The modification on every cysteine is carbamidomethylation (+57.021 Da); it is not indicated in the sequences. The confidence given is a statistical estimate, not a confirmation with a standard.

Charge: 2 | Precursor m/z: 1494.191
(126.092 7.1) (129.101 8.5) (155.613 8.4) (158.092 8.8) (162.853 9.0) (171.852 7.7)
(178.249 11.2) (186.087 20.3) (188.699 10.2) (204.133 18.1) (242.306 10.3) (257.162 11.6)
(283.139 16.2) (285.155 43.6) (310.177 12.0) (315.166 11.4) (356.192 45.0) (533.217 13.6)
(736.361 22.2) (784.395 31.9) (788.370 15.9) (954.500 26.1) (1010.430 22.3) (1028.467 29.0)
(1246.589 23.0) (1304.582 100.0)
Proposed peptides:
1. NAVAITYTGDGGSSQGDFYEGINFAAAYK 0.90
Modifications: none
Chemical formula: C133H191N33O46
Bonds covered: 6 of 28
Source protein: Pyruvate dehydrogenase E1 component subunit alpha (pdhA, P60089)
Residues: 166-194
Precursor neutral mass: 2986.367 Da
Order not fixed by the main ion series: N1-A2, I5-E20, G21-I22, N23-A27, Y28-K29
Fragment matches: b4 at 356.192; b3 at 285.155; y7 at 784.395; y9 at 954.500; b2 at 186.087; y2 at 310.177; a3 at 257.162; a2 at 158.092; y1-H2O at 129.101

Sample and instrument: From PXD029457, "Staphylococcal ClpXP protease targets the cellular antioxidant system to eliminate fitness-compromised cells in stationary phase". The sample material stems from Staphylococcus aureus. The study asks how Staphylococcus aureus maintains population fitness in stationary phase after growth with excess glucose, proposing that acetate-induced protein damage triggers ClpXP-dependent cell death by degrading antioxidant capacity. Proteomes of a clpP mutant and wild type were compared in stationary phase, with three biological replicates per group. Digestion: trypsin. Note that the instrument was Orbitrap Fusion Lumos.